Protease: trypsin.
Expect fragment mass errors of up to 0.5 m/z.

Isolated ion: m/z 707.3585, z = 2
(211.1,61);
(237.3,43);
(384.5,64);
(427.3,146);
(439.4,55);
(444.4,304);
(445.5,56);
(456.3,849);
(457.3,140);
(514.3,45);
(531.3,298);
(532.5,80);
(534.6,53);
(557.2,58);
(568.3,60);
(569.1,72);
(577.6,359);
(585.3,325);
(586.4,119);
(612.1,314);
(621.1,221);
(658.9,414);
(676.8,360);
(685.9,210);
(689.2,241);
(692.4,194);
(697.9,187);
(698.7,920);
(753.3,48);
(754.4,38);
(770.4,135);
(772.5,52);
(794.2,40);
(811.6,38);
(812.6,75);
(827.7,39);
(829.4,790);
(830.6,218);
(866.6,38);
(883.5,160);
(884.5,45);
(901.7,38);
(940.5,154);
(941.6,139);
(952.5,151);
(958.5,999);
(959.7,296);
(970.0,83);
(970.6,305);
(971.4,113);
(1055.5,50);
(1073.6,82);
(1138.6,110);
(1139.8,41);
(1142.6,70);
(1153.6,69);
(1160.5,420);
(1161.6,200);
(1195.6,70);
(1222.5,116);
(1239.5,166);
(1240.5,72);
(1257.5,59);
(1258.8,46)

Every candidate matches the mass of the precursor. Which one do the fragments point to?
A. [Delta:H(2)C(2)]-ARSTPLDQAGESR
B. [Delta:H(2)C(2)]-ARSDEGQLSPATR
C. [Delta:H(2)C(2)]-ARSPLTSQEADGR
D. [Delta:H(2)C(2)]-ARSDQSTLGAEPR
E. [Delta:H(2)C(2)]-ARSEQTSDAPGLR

B - [Delta:H(2)C(2)]-ARSDEGQLSPATR. b and y ions matched to peaks: 5 for A, 16 for B, 5 for C, 9 for D and 5 for E.

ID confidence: highly likely, 90%
Ions assigned:
* 237.3 = b2-NH3
* 427.3 = y4-NH3
* 439.4 = b4-NH3
* 444.4 = y4
* 445.5 = y4 M+1
* 456.3 = b4
* 457.3 = b4 M+1
* 514.3 = y5-NH3
* 531.3 = y5
* 532.5 = y5 M+1
* 557.2 = a5
* 568.3 = b5-NH3
* 585.3 = b5
* 586.4 = b5 M+1
* 658.9 = y12(2+)
* 698.7 = parent-H2O(2+)
* 753.3 = b7-NH3
* 770.4 = b7
* 772.5 = y7
* 811.6 = y8-H2O
* 812.6 = y8-NH3
* 829.4 = y8
* 830.6 = y8 M+1
* 866.6 = b8-NH3
* 883.5 = b8
* 884.5 = b8 M+1
* 940.5 = y9-H2O
* 952.5 = b9-H2O
* 958.5 = y9
* 959.7 = y9 M+1
* 970.6 = b9
* 971.4 = b9 M+1
* 1055.5 = y10-H2O
* 1073.6 = y10
* 1138.6 = b11
* 1142.6 = y11-H2O
* 1160.5 = y11
* 1161.6 = y11 M+1
* 1222.5 = b12-NH3
* 1239.5 = b12
* 1240.5 = b12 M+1